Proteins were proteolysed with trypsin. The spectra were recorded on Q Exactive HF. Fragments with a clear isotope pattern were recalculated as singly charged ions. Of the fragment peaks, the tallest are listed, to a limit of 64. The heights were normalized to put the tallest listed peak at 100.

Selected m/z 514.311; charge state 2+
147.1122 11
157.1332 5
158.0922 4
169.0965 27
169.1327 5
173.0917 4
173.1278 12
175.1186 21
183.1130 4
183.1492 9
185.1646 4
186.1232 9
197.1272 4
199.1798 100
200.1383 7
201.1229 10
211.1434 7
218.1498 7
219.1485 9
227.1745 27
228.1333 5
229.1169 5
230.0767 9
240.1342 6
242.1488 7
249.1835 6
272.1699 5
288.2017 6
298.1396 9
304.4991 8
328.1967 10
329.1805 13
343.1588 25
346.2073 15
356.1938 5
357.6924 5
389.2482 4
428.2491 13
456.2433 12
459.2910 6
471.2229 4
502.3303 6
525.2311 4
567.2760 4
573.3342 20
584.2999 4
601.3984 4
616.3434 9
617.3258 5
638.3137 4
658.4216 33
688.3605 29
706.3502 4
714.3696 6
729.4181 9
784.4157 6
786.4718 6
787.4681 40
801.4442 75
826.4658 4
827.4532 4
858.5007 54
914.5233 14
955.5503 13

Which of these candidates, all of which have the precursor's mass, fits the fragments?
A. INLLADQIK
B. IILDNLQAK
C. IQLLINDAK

B. Matched b and y ions per candidate: 3 for A, 9 for B and 5 for C.

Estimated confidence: 0.99
Identified fragments: y1 +K (147.1122) | y2 +A (218.1498) | y3 +Q (346.2073) | y4 +L (459.2910) | y5 +N (573.3342) | y6 +D (688.3605) | y7 +L (801.4442) | y8 +I (914.5233) | b2 +II (227.1745) | y2-H2O (200.1383) | y2-NH3 (201.1229) | y3-H2O (328.1967) | y3-NH3 (329.1805) | y7-NH3 (784.4157) | a2 (199.1798) | int. NL (228.1333) | int. LD (229.1169) | int. DN (230.0767) | int. LQ (242.1488) | int. LDN (343.1588) | int. NLQ (356.1938) | int. ILDN (456.2433)